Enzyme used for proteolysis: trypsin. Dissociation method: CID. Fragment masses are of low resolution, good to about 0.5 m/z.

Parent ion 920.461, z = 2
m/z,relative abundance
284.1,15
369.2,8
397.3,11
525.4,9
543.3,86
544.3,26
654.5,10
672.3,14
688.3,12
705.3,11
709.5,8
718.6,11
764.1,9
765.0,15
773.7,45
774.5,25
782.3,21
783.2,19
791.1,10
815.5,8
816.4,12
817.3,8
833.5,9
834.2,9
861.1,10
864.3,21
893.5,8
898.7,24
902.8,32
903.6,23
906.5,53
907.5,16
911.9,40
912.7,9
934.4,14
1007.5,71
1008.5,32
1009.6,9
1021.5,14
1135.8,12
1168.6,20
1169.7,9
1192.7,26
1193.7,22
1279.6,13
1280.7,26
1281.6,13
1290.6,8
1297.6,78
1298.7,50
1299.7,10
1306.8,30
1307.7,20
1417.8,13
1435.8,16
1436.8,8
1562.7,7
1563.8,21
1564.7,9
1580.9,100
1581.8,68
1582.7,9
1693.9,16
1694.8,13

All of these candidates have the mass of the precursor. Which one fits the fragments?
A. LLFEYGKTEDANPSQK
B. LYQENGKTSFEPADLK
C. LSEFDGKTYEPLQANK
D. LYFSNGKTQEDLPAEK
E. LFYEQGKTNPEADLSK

B: LYQENGKTSFEPADLK.

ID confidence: 99%
Identified fragments: 525.4 y5-H2O, 543.3 y5, 544.3 y5 iso1, 672.3 y6, 688.3 b6-NH3, 705.3 b6, 709.5 y13-H2O 2+, 718.6 y13 2+, 791.1 b14 2+, 815.5 b7-H2O, 816.4 b7-NH3, 817.3 b7-NH3 iso1, 833.5 b7, 906.5 y8, 907.5 y8 iso1, 911.9 precursor-H2O 2+, 934.4 b8, 1007.5 y9, 1008.5 y9 iso1, 1021.5 b9, 1135.8 y10, 1168.6 b10, 1169.7 b10 iso1, 1192.7 y11, 1193.7 y11 iso1, 1279.6 b11-H2O, 1280.7 b11-NH3, 1281.6 b11-NH3 iso1, 1297.6 b11, 1298.7 b11 iso1, 1306.8 y12, 1307.7 y12 iso1, 1417.8 y13-H2O, 1435.8 y13, 1436.8 y13 iso1, 1562.7 b14-H2O, 1563.8 y14, 1564.7 y14 iso1, 1580.9 b14, 1581.8 b14 iso1, 1693.9 b15, 1694.8 b15 iso1